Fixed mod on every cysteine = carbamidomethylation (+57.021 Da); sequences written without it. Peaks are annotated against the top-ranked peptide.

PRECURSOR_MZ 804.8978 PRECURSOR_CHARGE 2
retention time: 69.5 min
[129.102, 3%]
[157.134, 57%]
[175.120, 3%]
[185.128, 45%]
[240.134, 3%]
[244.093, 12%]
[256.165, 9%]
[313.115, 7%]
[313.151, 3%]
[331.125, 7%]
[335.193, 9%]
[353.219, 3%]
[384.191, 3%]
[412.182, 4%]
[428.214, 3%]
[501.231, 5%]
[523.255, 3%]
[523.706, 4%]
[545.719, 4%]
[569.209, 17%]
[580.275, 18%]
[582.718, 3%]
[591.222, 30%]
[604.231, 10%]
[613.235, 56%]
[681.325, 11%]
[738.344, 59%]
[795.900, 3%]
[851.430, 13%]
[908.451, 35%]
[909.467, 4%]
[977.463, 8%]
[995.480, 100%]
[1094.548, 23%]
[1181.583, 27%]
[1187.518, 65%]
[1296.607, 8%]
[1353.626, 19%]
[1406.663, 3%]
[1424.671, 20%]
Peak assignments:
335.193: y3
523.255: y5
580.275: y6
681.325: y7
738.344: y8
851.430: y9
908.451: y10
995.480: y11
1094.548: y12
1181.583: y13
1296.607: y14
1353.626: y15
1424.671: y16
185.128: b2
256.165: b3
428.214: b5
129.102: y1-H2O
977.463: y11-H2O
1406.663: y16-H2O
157.134: a2
795.900: precursor-H2O 2+
244.093: int. AGD
331.125: int. AGDS
Candidate: AIAGDSVSGLGTGGMSTK [0.99]
Molecular formula: C65H113N19O26S
Precursor mass error: -0.9 ppm
Explained intensity: 69%
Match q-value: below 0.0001
Protein match: Glutamate 5-kinase (proB, P0A7B7)
Measured neutral mass: 1607.781 Da

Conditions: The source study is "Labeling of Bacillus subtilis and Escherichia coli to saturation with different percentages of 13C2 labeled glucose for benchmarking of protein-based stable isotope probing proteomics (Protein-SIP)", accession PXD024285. Species in the dataset: Escherichia coli and Bacillus subtilis subsp. subtilis 6051-HGW. Recorded for this sample: strain: K12; material: cells; medium: M9 minimal medium with glucose; treatment: glucose-2-13C labeling; dose: 0% 13C2 glucose (natural abundance). Protease for the digest: trypsin. Acquisition details: instrument Q Exactive Plus, fragmentation HCD.